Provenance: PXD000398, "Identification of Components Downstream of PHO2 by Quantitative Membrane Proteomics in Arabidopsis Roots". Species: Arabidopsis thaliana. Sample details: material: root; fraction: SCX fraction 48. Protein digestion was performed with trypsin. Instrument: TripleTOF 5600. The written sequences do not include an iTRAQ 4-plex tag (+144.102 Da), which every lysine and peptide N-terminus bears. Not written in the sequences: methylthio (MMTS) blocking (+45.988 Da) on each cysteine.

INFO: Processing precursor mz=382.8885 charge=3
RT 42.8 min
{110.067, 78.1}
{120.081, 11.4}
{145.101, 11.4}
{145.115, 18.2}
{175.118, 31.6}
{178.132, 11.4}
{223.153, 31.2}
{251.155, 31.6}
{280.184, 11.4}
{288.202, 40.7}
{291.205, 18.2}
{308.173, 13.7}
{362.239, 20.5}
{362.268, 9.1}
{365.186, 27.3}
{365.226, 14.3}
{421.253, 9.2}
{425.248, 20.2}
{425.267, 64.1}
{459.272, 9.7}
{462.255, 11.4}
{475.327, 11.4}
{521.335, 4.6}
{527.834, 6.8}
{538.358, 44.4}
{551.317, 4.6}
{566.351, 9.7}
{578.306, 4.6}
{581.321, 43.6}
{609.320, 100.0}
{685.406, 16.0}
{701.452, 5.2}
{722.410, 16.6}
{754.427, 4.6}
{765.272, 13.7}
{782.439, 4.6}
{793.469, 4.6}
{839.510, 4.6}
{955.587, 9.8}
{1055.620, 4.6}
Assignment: YGPFLHLR
Posterior probability: 99%
Mods: only the fixed ones | Intensity explained: 43% | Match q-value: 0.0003 | Measured neutral mass: 1145.644 Da | Order taken from the database: G2-P3
Fragment matches:
609.320	b4
425.267	y3
581.321	a4
288.202	y2
175.118	y1
722.410	b5
685.406	y5
308.173	b1
462.255	b3
120.081	imm F